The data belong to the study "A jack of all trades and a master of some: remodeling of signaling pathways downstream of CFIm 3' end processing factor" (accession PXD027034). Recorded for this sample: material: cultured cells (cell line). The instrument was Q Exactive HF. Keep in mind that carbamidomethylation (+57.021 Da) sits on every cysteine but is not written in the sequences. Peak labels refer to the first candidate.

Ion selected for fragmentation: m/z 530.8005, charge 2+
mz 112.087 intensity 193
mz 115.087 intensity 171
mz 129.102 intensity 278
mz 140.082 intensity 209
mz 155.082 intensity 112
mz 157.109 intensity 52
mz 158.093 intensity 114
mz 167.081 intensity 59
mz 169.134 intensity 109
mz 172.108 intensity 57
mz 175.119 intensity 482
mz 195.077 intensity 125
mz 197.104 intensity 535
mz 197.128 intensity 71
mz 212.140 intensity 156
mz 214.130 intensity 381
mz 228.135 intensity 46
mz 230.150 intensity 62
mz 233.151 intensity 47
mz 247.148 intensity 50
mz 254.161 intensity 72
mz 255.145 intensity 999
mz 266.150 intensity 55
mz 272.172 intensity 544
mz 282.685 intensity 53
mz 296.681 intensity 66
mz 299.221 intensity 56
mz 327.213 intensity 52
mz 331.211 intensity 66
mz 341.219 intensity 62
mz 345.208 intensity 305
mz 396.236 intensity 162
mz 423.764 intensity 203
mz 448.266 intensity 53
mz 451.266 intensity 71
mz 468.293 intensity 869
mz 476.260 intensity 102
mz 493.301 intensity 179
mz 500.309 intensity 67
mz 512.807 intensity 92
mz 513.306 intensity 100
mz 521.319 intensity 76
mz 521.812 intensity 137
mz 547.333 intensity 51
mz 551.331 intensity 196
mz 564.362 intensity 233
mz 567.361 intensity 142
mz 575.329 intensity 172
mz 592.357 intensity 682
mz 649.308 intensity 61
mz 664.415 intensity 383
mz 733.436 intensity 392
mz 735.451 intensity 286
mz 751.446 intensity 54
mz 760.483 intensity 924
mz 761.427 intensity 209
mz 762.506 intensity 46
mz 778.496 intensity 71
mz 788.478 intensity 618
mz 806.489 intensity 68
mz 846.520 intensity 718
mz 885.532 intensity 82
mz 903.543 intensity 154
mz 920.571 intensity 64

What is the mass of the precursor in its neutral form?
The value is 1059.586 Da, the product of (m/z − 1.00728) and 2.

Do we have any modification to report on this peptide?
Yes. To be listed: phosphorylation on S7.

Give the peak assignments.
{"y1+": 175.119, "y2+": 272.172, "y5+": 649.308, "y1-H2O+": 157.109, "y1-NH3+": 158.093, "y2-H2O+": 254.161, "y2-NH3+": 255.145, "y5-H3PO4+": 551.331, "y6-H3PO4+": 664.415, "y7-H3PO4+": 735.451, "b8-H3PO4+": 788.478, "prec-H2O++": 521.812, "immonium R-NH3": 112.087}

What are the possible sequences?
VKALPLS[+79.9663]PR
Conf.: 99%

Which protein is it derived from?
Cell division control protein 6 homolog (CDC6, Q99741), residues 48 to 56.